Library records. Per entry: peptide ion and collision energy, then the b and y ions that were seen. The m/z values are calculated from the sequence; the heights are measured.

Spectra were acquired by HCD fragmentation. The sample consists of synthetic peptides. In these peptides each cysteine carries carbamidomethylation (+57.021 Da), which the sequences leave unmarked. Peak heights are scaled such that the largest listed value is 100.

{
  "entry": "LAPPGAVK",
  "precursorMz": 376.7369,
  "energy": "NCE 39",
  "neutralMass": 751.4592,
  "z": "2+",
  "mzs": [147.113, 185.128, 236.150, 246.181, 284.676, 317.218, 374.240, 471.293, 568.345],
  "intensities": [26, 19, 18, 19, 23, 8, 18, 100, 52],
  "label": ["y1+", "b2+", "y5++", "y2+", "y6++", "y3+", "y4+", "y5+", "y6+"]
}

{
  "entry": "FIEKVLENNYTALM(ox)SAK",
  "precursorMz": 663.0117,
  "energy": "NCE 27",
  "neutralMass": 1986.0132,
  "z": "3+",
  "mzs": [147.113, 261.160, 305.182, 369.197, 452.217, 544.293, 565.301, 625.824, 636.339, 730.450, 737.386, 799.416, 859.492, 863.938, 900.450, 973.535, 1014.492, 1087.578],
  "intensities": [16, 25, 7, 6, 8, 22, 28, 13, 57, 7, 100, 7, 8, 24, 19, 11, 6, 26],
  "label": ["y1+", "b2+", "y3+", "y7++", "y4+", "b9++", "y5+", "b10++", "y6+", "b6+", "y7+", "y14++", "b7+", "y15++", "y8+", "b8+", "y9+", "b9+"]
}

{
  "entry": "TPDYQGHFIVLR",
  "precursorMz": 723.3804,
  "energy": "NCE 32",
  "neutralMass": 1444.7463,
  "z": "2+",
  "mzs": [175.119, 199.108, 288.203, 314.135, 387.271, 392.745, 421.256, 473.706, 477.198, 485.285, 500.355, 530.248, 566.817, 605.257, 624.330, 647.424, 662.278, 672.857, 784.483, 799.337, 841.504, 946.405, 969.563, 1059.489, 1132.626, 1158.558, 1247.653, 1271.642, 1344.706],
  "intensities": [25, 15, 14, 36, 22, 6, 5, 1, 11, 6, 20, 1, 29, 8, 19, 35, 2, 58, 29, 4, 100, 6, 50, 4, 26, 4, 30, 2, 2],
  "label": ["y1+", "b2+", "y2+", "b3+", "y3+", "y6++", "y7++", "b8++", "b4+", "y8++", "y4+", "b9++", "y9++", "b5+", "y10++", "y5+", "b6+", "y11++", "y6+", "b7+", "y7+", "b8+", "y8+", "b9+", "y9+", "b10+", "y10+", "b11+", "y11+"]
}

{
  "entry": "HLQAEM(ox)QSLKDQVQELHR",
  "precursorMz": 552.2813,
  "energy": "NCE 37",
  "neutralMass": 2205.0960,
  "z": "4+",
  "mzs": [156.593, 175.119, 213.135, 251.150, 290.148, 312.178, 341.685, 363.666, 379.209, 391.219, 425.262, 450.246, 554.305, 576.810, 579.289, 633.352, 649.314, 676.868, 682.363, 713.343, 726.324, 781.432, 854.383, 909.490, 941.415, 1024.517, 1054.499, 1152.612],
  "intensities": [3, 55, 4, 64, 9, 35, 3, 11, 22, 2, 54, 47, 100, 22, 63, 5, 19, 13, 99, 18, 14, 20, 7, 16, 8, 28, 14, 8],
  "label": ["y2++", "y1+", "y3++", "b2+", "b5++", "y2+", "y5++", "b6++", "b3+", "y6++", "y3+", "b4+", "y4+", "y9++", "b5+", "y10++", "b11++", "y11++", "y5+", "b12++", "b6+", "y6+", "b7+", "y7+", "b8+", "y8+", "b9+", "y9+"]
}

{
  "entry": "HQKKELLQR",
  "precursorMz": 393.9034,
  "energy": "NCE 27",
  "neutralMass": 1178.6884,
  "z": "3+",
  "mzs": [175.119, 208.634, 261.661, 266.125, 303.178, 326.182, 382.724, 393.745, 416.262, 439.266, 457.793, 503.296, 521.822, 529.346, 651.357, 658.388, 786.483],
  "intensities": [28, 8, 60, 33, 49, 57, 47, 28, 97, 19, 18, 6, 15, 100, 6, 71, 15],
  "label": ["y1+", "y3++", "b4++", "b2+", "y2+", "b5++", "b6++", "y6++", "y3+", "b7++", "y7++", "b8++", "y8++", "y4+", "b5+", "y5+", "y6+"]
}

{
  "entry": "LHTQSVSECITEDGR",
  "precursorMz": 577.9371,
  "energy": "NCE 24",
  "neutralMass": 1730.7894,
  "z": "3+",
  "mzs": [175.119, 232.140, 251.150, 289.132, 333.682, 345.674, 347.167, 377.198, 425.690, 441.719, 476.210, 480.257, 490.211, 521.735, 533.727, 567.289, 577.258, 628.801, 666.357, 690.342, 693.322, 753.389, 850.372, 882.432, 979.415, 1042.462, 1066.447, 1155.546],
  "intensities": [2, 8, 3, 15, 2, 4, 11, 4, 13, 6, 18, 3, 2, 14, 5, 7, 100, 6, 17, 33, 2, 11, 18, 17, 2, 22, 7, 5],
  "label": ["y1+", "y2+", "b2+", "y5++", "b6++", "y6++", "y3+", "b7++", "y7++", "b8++", "y4+", "b4+", "y8++", "b9++", "y9++", "b5+", "y5+", "b11++", "b6+", "y6+", "b12++", "b7+", "y7+", "b8+", "y8+", "b9+", "y9+", "b10+"]
}

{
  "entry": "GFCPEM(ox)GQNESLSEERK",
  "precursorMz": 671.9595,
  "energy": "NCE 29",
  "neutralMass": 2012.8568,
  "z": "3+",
  "mzs": [147.113, 205.097, 303.214, 324.669, 365.128, 381.211, 424.727, 432.257, 489.249, 546.270, 561.299, 638.810, 648.331, 712.328, 776.849, 825.375, 848.447, 905.391, 977.490, 1091.533, 1219.591, 1276.613, 1423.648],
  "intensities": [1, 7, 3, 1, 13, 1, 1, 3, 1, 2, 3, 6, 12, 9, 6, 100, 8, 18, 3, 4, 1, 4, 1],
  "label": ["y1+", "b2+", "y2+", "y5++", "b3+", "y6++", "y7++", "y3+", "y8++", "y9++", "y4+", "y11++", "y5+", "y12++", "y13++", "y14++", "y7+", "y15++", "y8+", "y9+", "y10+", "y11+", "y12+"]
}

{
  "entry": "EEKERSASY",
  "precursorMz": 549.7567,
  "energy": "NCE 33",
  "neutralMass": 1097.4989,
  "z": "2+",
  "mzs": [182.081, 259.092, 269.113, 420.714, 459.220, 485.235, 583.283, 712.326, 830.400, 840.421, 917.432],
  "intensities": [94, 28, 100, 52, 59, 28, 47, 76, 36, 100, 32],
  "label": ["y1+", "b2+", "y2+", "y7++", "b8++", "y8++", "y5+", "y6+", "b7+", "y7+", "b8+"]
}

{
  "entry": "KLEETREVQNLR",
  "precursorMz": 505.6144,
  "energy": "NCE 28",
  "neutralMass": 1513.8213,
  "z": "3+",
  "mzs": [175.119, 242.186, 288.203, 315.190, 371.229, 379.214, 379.711, 402.246, 443.735, 457.762, 493.269, 500.271, 508.286, 530.305, 557.299, 572.807, 614.320, 629.373, 637.328, 670.862, 693.870, 758.416],
  "intensities": [2, 3, 1, 1, 1, 1, 1, 1, 1, 1, 1, 100, 20, 3, 1, 10, 1, 1, 65, 1, 87, 1],
  "label": ["y1+", "b2+", "y2+", "y5++", "b3+", "b6++", "y6++", "y3+", "b7++", "y7++", "b8++", "b4+", "y8++", "y4+", "b9++", "y9++", "b10++", "y5+", "y10++", "b11++", "y11++", "y6+"]
}

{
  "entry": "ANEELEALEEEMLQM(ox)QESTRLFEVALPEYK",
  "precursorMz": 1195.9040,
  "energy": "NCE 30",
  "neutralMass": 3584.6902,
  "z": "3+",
  "mzs": [147.113, 186.087, 310.176, 315.130, 444.173, 536.271, 557.257, 649.356, 686.299, 720.393, 757.336, 776.922, 819.461, 870.420, 905.473, 978.990, 999.463, 1043.020, 1099.562, 1165.082, 1229.603, 1294.125, 1358.646, 1415.188, 1450.706, 1515.228, 1571.770],
  "intensities": [4, 18, 25, 23, 25, 100, 19, 16, 17, 18, 17, 4, 7, 10, 5, 5, 7, 10, 10, 17, 11, 12, 31, 13, 10, 10, 8],
  "label": ["y1+", "b2+", "y2+", "b3+", "b4+", "y4+", "b5+", "y5+", "b6+", "y6+", "b7+", "y13++", "y7+", "b8+", "y15++", "y16++", "b9+", "y17++", "y18++", "y19++", "y20++", "y21++", "y22++", "y23++", "y24++", "y25++", "y26++"]
}

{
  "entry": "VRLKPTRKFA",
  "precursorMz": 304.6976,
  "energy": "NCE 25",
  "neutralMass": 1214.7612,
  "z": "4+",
  "mzs": [128.592, 237.123, 240.478, 249.182, 256.177, 283.176, 284.524, 297.708, 311.687, 320.871, 327.222, 360.214, 365.218, 369.261, 372.905, 376.245, 424.261, 426.282, 490.330, 497.356, 521.319, 622.367, 719.420],
  "intensities": [1, 4, 6, 5, 33, 1, 2, 2, 3, 1, 12, 100, 1, 13, 19, 24, 3, 2, 5, 17, 3, 19, 5],
  "label": ["b2++", "y2+", "y6+++", "b4++", "b2+", "y7+++", "b7+++", "b5++", "y5++", "y8+++", "b8+++", "y6++", "y3+", "b3+", "y9+++", "b9+++", "y7++", "b7++", "b8++", "b4+", "y4+", "y5+", "y6+"]
}

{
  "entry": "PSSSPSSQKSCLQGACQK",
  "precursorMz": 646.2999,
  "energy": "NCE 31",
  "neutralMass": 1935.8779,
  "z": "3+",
  "mzs": [147.113, 185.092, 359.156, 435.202, 506.239, 563.261, 697.829, 741.345, 789.872, 804.403, 833.388, 876.904, 920.420, 964.434, 1051.466, 1179.561],
  "intensities": [8, 23, 8, 8, 7, 23, 10, 14, 100, 9, 25, 58, 62, 12, 25, 9],
  "label": ["y1+", "b2+", "b4+", "y3+", "y4+", "y5+", "y12++", "y13++", "y14++", "y7+", "y15++", "y16++", "y17++", "y8+", "y9+", "y10+"]
}

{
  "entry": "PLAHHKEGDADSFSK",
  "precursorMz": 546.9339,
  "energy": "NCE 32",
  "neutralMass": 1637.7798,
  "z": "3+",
  "mzs": [147.113, 211.144, 234.145, 278.653, 282.181, 342.701, 381.213, 407.222, 419.240, 435.733, 468.245, 493.246, 528.765, 542.251, 556.299, 583.272, 586.278, 610.781, 629.794, 654.309, 679.310, 684.394, 703.328, 714.829, 746.844, 769.336, 771.371, 826.358, 955.400, 1083.495, 1220.554],
  "intensities": [22, 39, 37, 4, 15, 23, 7, 18, 17, 2, 38, 14, 5, 19, 14, 8, 24, 62, 22, 23, 42, 2, 13, 100, 8, 7, 76, 35, 50, 24, 19],
  "label": ["y1+", "b2+", "y2+", "b5++", "b3+", "b6++", "y3+", "b7++", "b4+", "b8++", "y4+", "b9++", "b10++", "y10++", "b5+", "y5+", "b11++", "y11++", "b12++", "y6+", "y12++", "b6+", "b13++", "y13++", "b14++", "y7+", "y14++", "y8+", "y9+", "y10+", "y11+"]
}